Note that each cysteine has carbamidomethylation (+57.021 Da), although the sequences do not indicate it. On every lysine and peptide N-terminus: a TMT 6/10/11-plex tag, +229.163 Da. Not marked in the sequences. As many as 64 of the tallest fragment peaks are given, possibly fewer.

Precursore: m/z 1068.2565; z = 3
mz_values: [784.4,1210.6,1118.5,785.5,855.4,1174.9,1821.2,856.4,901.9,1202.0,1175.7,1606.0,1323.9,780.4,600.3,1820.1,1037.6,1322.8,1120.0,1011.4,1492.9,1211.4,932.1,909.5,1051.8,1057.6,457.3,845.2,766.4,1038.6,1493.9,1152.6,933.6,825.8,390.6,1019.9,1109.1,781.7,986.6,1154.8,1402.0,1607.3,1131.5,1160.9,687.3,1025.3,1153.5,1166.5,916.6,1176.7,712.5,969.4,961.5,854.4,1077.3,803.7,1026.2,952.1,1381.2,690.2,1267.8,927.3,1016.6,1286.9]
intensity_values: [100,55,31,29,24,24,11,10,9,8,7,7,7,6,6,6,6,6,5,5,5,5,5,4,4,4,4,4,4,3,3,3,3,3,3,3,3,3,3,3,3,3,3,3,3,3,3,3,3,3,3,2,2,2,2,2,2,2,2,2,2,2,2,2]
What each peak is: y6 (687.3), y7 (784.4), y8 (855.4), b2 (457.3), b5 (780.4), b6 (909.5), b7 (1037.6), b8 (1152.6), b10 (1322.8), b12 (1492.9), b13 (1606.0), b15 (1820.1), b19++ (1118.5), b20++ (1174.9), b21++ (1210.6), b25++ (1402.0), y7-H2O (766.4), b15-H2O++ (901.9), b16-H2O++ (952.1), b19-H2O++ (1109.1), y7 iso1 (785.5), y8 iso1 (856.4), b7 iso1 (1038.6), b12 iso1 (1493.9)
Candidate: LNPLLEQDGLGILTLTEQGLAPGQTEPR
Assignment confidence: confident
Matched intensity: 71%; Cleavages seen: 14 of 27; Organism: Paratrimastix pyriformis; Precursor neutral mass: 3201.748 Da; Order not shown by the fragments: L1-N2, P3-L5, G9-L10, G11-I12, T14-L15, T16-G19, G23-T25, E26-R28

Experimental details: The sample material stems from Paratrimastix pyriformis. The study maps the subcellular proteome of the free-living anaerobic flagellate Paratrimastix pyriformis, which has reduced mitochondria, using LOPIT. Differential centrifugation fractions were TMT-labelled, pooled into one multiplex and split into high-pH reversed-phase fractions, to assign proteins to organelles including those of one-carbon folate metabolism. Sample conditions: material: cells; tmt channels: differential centrifugation subcellular fractions (LOPIT). Protein cleavage by trypsin. The mass spectrometer used was Orbitrap Fusion, with CID as the fragmentation method. Fragment m/z values are accurate only to about 0.5.